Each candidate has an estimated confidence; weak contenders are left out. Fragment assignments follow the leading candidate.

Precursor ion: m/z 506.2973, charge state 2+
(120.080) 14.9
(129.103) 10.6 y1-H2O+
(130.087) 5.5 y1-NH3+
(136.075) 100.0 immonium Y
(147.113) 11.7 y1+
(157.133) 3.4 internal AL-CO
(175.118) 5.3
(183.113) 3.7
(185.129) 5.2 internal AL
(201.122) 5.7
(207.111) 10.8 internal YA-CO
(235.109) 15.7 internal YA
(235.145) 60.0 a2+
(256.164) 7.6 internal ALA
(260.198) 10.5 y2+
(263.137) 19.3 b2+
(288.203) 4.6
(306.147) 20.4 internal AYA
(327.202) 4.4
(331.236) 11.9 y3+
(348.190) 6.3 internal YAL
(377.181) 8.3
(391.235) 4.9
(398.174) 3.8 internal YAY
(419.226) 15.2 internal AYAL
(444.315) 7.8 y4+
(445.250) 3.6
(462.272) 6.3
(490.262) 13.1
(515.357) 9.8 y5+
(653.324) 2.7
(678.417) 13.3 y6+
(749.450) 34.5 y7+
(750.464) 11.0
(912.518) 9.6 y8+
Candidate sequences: {"VYAYALALK": "99%"}
Calculated monoisotopic mass: 1010.5801 Da
Precursor mass error: -0.0 ppm
Bonds covered: 8 of 8
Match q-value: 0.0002
Protein match: ADP-sugar pyrophosphatase (Nudt5, Q6AY63)
Precursor neutral mass: 1010.580 Da
Order taken from the database: none

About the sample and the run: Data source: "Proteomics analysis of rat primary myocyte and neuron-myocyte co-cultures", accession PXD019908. Taxon: Rattus norvegicus. enzyme=trypsin. Measured on Q Exactive.